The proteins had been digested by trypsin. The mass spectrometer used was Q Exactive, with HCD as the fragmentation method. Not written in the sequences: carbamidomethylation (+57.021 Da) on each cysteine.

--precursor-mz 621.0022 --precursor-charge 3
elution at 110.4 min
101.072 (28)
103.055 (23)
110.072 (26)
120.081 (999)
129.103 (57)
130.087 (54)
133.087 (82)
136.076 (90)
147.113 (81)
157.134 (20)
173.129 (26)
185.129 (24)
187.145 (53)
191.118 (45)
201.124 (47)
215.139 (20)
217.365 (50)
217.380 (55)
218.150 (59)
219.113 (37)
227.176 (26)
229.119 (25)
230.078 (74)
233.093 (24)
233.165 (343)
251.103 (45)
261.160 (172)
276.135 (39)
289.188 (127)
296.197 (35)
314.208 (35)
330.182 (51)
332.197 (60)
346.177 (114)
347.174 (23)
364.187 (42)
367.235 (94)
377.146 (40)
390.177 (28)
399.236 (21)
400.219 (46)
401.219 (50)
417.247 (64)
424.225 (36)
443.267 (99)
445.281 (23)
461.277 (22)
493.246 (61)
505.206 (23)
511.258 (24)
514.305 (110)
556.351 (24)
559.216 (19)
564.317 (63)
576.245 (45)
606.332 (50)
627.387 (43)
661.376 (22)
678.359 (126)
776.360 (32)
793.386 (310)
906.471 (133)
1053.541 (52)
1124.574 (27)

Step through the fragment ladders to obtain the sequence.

The precursor is at m/z 621.0022, its charge is 3+, and its neutral mass is 1859.985 Da.

y series, C-terminal residue first, counted from water plus a proton (19.018):
y1 147.113: +128.095 = K
y2 218.150: +71.037 = A
y3 289.188: +71.038 = A
y4 417.247: +128.059 = Q
y5 564.317: +147.070 = F
y6 678.359: +114.042 = N
y7 793.386: +115.027 = D
y8 906.471: +113.085 = L/I
y9 1053.541: +147.070 = F
y10 1124.574: +71.033 = A
MH+ - last y ion: 736.42 = a stretch that the mass alone does not identify

b series from the N-terminal end, starting value H+ (1.007):
b2 261.160: +260.153 = a gap that could be F + L/I
b3 424.225: +163.065 = Y
b4 511.258: +87.033 = S

Across the two ladders, b 511.258 to the complement of y 1124.574: 226.17 = a mass that would fit L/I + L/I

Putting the steps together: (260.153 Da)YS(226.17 Da)AFLDNFQAAK. This is not a full sequence. Read L as L or I.

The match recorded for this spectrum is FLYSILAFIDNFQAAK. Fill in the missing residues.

260.153: FL, 260.152 by calculation
226.17: IL, 226.168 by calculation
Whole peptide: calculated 1859.982 Da, measured 1859.985.

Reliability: 99%
Assignments:
| m/z | ion |
|---|---|
| 101.072 | Q immonium |
| 120.081 | F immonium |
| 129.103 | y1-18 |
| 130.087 | y1-17 |
| 136.076 | Y immonium |
| 147.113 | y1 |
| 157.134 | int. LA-28 |
| 185.129 | int. LA |
| 191.118 | int. AF-28 |
| 201.124 | y2-17 |
| 218.150 | y2 |
| 219.113 | int. AF |
| 227.176 | int. IL |
| 229.119 | int. ID |
| 230.078 | int. DN |
| 233.093 | int. YS-18 |
| 233.165 | a2 |
| 251.103 | int. YS |
| 261.160 | b2 |
| 276.135 | int. FQ |
| 289.188 | y3 |
| 296.197 | int. SIL-18 |
| 314.208 | int. SIL |
| 332.197 | int. LAF |
| 346.177 | int. LYS-18 |
| 347.174 | int. FQA |
| 364.187 | int. LYS |
| 377.146 | int. DNF |
| 390.177 | int. NFQ |
| 399.236 | y4-18 |
| 400.219 | y4-17 |
| 417.247 | y4 |
| 424.225 | b3 |
| 445.281 | int. ILAF |
| 493.246 | b4-18 |
| 505.206 | int. DNFQ |
| 511.258 | b4 |
| 564.317 | y5 |
| 606.332 | b5-18 |
| 678.359 | y6 |
| 776.360 | y7-17 |
| 793.386 | y7 |
| 906.471 | y8 |
| 1053.541 | y9 |
| 1124.574 | y10 |